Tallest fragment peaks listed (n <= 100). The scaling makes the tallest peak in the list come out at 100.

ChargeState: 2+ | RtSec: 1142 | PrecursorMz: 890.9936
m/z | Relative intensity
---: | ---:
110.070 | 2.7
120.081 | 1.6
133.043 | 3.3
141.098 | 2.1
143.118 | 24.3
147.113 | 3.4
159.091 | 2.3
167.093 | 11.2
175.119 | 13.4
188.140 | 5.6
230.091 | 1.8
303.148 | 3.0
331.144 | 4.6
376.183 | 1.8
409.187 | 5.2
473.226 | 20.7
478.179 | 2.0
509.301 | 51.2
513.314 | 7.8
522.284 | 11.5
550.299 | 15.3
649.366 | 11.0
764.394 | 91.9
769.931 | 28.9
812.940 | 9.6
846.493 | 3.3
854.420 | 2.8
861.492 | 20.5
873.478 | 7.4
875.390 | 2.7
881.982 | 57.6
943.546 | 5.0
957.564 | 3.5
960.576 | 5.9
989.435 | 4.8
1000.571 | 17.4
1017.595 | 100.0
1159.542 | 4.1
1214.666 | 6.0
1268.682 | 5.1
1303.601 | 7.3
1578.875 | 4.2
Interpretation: LELH(+57.02)VDGPPPRPQLR
Conf.: less likely, 35%
Precursor neutral mass: 1779.973 Da
Marked peaks: 1017.595 y9, 764.394 b6, 881.982 parent-18(2+), 509.301 y9(2+), 769.931 y13(2+), 1000.571 y9-17, 550.299 b4, 175.119 y1, 649.366 b5, 513.314 y4, 1214.666 y11-17, 960.576 y8, 1268.682 b11, 943.546 y8-17, 846.493 y7-17, 110.070 imm(H)

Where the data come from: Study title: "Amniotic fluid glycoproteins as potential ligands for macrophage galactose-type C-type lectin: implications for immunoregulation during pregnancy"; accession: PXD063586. The analysed material came from Homo sapiens. Sample details: material: amniotic fluid. The digestion used trypsin. Instrument: Orbitrap Exploris 480.